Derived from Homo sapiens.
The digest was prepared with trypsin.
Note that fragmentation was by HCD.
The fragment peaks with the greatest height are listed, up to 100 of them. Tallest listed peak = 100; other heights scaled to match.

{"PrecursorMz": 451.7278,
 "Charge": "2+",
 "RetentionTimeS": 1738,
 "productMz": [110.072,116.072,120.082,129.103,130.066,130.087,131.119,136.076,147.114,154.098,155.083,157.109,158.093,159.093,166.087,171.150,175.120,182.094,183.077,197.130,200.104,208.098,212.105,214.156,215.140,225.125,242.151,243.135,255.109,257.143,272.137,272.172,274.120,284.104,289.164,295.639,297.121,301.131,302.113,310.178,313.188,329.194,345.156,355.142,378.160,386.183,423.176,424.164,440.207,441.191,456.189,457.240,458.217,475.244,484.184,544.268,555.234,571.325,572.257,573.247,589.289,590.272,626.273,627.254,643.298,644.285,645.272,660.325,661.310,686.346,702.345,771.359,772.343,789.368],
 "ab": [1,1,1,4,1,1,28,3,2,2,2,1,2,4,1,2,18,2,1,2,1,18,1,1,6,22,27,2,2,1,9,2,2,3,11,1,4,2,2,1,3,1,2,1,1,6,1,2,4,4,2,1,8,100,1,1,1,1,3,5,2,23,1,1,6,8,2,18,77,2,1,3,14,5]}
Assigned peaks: 475.244 [y3]; 661.310 [y5]; 242.151 [b2]; 590.272 [y4]; 225.125 [b2-17]; 175.120 [y1]; 772.343 [y6-17]; 289.164 [y2]; 272.137 [y2-17]; 644.285 [y5-17]; 458.217 [y3-17]; 573.247 [y4-17]; 789.368 [y6]; 159.093 [imm. W]; 313.188 [b3]; 572.257 [y4-18]; 158.093 [y1-17]; 301.131 [internal-WN]; 274.120 [internal-N[Deamidated]W-28]; 302.113 [internal-N[Deamidated]W]; 295.639 [y4^2]; 214.156 [a2]; 200.104 [internal-QA]; 157.109 [y1-18]
Assignment: LQAN[Deamidated]WNR
Reliability: 99%
Chemical formula: C39H59N13O12
Calculated mass: 901.4406 Da
Error: +0.5 ppm
Backbone bonds with an ion: 6 of 6
Source protein: Spartin (SPART, Q8N0X7)
Position in protein: 335-341
Taxon: Homo sapiens
Measured neutral mass: 901.441 Da
Stretches of unproven order: none